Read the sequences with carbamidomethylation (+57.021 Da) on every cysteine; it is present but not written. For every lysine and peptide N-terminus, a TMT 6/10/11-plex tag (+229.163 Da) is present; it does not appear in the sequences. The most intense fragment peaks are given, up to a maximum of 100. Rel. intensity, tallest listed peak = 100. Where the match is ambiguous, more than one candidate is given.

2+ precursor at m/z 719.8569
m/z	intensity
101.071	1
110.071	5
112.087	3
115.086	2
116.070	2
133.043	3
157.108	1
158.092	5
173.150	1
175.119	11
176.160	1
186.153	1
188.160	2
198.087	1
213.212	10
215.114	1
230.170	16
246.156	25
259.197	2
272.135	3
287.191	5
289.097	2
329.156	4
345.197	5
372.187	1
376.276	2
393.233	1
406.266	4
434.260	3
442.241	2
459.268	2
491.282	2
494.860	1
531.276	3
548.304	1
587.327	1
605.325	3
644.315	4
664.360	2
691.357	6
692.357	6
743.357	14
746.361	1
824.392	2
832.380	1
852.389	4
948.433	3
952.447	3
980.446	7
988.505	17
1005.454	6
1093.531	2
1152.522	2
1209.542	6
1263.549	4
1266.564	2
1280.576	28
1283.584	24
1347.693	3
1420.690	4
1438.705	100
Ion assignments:
ion	m/z
prec	1438.705
cleaved tag	230.170
y1	175.119
b8	980.446
b6	692.357
y11	1005.454
b1	287.191
y1-NH3	158.092
a2	406.266
b7	852.389
y4-NH3	329.156
imm R-NH3	112.087
imm C(cam)	133.043
y3-NH3	272.135
b5	605.325
b2	434.260
a8	952.447
y10	948.433
y5	459.268
y12	1152.522
b3	491.282
a1	259.197
b9	1093.531
a7	824.392
y5-NH3	442.241
a6	664.360
y2-NH3	215.114
imm Q	101.071
b4	548.304
y1-H2O	157.108
y6	587.327
Top hit: GFGGGSCQLGGGR
Match probability: 99%
Calculated mass: 1437.6986 Da | Precursor error: +0.5 ppm | Explained intensity: 54% | Bond coverage: 10 of 12 | Protein: Keratin, type I cytoskeletal 13 (KRT13, P13646) | Residues: 15-27 | Cleavage: one end was not made by the enzyme | Residues the ladder does not order: none

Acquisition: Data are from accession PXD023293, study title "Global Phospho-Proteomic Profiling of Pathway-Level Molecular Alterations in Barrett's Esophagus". Species: Homo sapiens. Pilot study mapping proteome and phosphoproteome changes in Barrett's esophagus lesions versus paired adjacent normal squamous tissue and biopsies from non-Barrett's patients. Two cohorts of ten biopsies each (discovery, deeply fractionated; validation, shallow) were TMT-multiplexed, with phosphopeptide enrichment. Recorded for this sample: material: esophageal biopsy; multiplexed: Barrett's esophagus, paired adjacent normal and non-Barrett's control biopsies. Protease for the digest: trypsin. Instrument for these spectra: Q Exactive HF-X. Charge deconvolution was applied to those fragments whose charge was readable.